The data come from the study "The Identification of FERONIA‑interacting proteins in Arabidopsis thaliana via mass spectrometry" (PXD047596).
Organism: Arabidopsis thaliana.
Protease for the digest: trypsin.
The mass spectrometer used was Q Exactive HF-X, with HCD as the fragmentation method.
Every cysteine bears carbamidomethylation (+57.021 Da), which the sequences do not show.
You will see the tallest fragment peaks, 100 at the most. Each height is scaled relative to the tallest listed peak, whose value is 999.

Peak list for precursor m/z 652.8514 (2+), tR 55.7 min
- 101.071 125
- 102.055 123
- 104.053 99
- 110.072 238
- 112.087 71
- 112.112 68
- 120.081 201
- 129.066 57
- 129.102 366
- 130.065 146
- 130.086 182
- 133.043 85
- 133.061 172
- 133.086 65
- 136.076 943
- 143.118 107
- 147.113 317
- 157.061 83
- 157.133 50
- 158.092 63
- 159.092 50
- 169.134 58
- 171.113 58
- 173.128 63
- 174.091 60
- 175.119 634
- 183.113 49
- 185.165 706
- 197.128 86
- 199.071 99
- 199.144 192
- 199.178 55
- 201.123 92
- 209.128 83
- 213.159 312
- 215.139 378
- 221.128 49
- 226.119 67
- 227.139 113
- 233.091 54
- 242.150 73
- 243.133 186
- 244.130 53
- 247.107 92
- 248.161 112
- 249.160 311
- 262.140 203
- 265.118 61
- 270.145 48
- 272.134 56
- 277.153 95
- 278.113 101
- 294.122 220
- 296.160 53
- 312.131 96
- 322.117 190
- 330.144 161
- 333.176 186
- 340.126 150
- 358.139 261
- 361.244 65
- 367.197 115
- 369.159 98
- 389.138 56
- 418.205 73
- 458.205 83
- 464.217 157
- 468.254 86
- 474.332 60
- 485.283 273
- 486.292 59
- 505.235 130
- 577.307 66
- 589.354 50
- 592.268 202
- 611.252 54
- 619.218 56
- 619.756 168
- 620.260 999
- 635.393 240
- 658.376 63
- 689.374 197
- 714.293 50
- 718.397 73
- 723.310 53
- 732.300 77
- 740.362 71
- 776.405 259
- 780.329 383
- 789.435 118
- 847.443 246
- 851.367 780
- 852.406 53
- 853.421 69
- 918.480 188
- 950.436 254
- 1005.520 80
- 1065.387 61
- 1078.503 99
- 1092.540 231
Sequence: VLSSEAEDLITK
Assignment confidence: 99%
Modified residues: none
Calculated mass: 1303.6871 Da
Error: +0.9 ppm
Bond coverage: 10 of 11
Precursor neutral mass: 1303.688 Da
Order taken from the database: V1-L2
Ions assigned:
* 102.06 = E immonium
* 129.10 = y1-H2O
* 130.09 = y1-NH3
* 147.11 = y1
* 185.17 = a2
* 213.16 = b2
* 248.16 = y2
* 361.24 = y3
* 474.33 = y4
* 589.35 = y5
* 718.40 = y6
* 789.44 = y7
* 918.48 = y8
* 1005.52 = y9
* 1092.54 = y10